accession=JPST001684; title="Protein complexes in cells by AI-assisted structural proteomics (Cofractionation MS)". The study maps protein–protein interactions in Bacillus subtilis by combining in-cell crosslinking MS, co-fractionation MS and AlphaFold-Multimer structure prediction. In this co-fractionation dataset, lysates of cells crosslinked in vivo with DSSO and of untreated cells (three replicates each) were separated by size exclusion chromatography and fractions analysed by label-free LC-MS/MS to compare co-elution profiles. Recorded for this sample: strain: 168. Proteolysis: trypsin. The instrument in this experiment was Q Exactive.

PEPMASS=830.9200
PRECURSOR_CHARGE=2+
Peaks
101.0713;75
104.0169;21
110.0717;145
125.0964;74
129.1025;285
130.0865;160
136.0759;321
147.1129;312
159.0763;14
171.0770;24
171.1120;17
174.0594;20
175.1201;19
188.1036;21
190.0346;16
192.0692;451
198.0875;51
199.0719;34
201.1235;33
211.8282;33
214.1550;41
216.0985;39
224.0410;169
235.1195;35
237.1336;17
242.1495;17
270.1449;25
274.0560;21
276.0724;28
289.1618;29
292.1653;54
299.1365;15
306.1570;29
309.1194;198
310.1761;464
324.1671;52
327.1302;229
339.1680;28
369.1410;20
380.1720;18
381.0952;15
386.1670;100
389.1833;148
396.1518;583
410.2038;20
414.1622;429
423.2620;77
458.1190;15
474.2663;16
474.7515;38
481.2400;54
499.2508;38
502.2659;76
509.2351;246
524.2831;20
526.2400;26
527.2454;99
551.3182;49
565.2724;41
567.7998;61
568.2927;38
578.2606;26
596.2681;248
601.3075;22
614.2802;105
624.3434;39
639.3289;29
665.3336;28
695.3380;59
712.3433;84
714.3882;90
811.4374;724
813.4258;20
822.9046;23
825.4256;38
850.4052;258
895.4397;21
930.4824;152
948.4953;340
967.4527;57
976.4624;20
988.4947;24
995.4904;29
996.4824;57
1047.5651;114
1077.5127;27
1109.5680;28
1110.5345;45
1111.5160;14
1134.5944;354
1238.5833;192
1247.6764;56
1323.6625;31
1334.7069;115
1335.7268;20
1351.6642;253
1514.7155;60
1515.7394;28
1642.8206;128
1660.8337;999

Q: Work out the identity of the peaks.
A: prec+ at 1660.8337 | y6+ at 811.4374 | b4-H2O+ at 396.1518 | y2+ at 310.1761 | b4+ at 414.1622 | y9+ at 1134.5944 | y7+ at 948.4953 | imm Y at 136.0759 | y1+ at 147.1129 | y1-H2O+ at 129.1025 | b8+ at 850.4052 | b12+ at 1351.6642 | b6-H2O+ at 596.2681 | b5-H2O+ at 509.2351 | b3+ at 327.1302 | b3-H2O+ at 309.1194 | b11+ at 1238.5833 | y1-NH3+ at 130.0865 | internal PYQ at 389.1833 | imm H at 110.0717 | y11+ at 1334.7069 | y8+ at 1047.5651 | b6+ at 614.2802 | a4+ at 386.1670 | b5+ at 527.2454 | y5+ at 714.3882 | y3+ at 423.2620 | internal PYQI at 502.2659 | imm Q at 101.0713 | y9++ at 567.7998 | b13+ at 1514.7155 | b7-H2O+ at 695.3380 | y10+ at 1247.6764 | y2-H2O+ at 292.1653 | internal SVH at 324.1671 | internal SQ-H2O at 198.0875 | y4+ at 551.3182 | b10+ at 1110.5345 | internal QI-CO at 214.1550 | internal SQ at 216.0985 | y10++ at 624.3434 | a5+ at 499.2508 | y7++ at 474.7515 | internal HP at 235.1195 | b2+ at 199.0719 | internal SL at 201.1235 | a12+ at 1323.6625 | internal SVH-H2O at 306.1570 | internal PYQIY at 665.3336 | internal HPYQ at 526.2400 | a2+ at 171.0770 | internal SQ-CO at 188.1036 | y8++ at 524.2831 | internal QI at 242.1495 | internal VH at 237.1336 | a3+ at 299.1365

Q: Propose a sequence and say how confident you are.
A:
1. [Gln->pyro-Glu]-QSQSLSVHPYQIYK	0.99